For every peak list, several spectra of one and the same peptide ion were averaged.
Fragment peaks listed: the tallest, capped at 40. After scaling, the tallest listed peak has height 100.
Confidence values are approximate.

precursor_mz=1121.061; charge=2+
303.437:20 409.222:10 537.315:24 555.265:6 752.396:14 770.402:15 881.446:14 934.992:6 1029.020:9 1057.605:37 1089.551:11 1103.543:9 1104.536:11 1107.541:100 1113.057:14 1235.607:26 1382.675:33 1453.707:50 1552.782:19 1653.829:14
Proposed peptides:
#1 GQSTTLTVAFQPEGATDKSFR, probability 0.90
PTMs: none; Calculated mass: 2240.1073 Da; Bonds covered: 9 of 20; Stretches of unproven order: G1-L6, P12-E13, G14-D17, S19-R21
Peak annotations: 409.222 -> y3+, 537.315 -> y4+, 770.402 -> b8-H2O+, 881.446 -> y8+, 1089.551 -> y10-H2O+, 1107.541 -> y10+, 1235.607 -> y11+, 1382.675 -> y12+, 1453.707 -> y13+, 1552.782 -> y14+, 1653.829 -> y15+

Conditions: The biological material was derived from Escherichia coli. The experiment used HCD for fragmentation.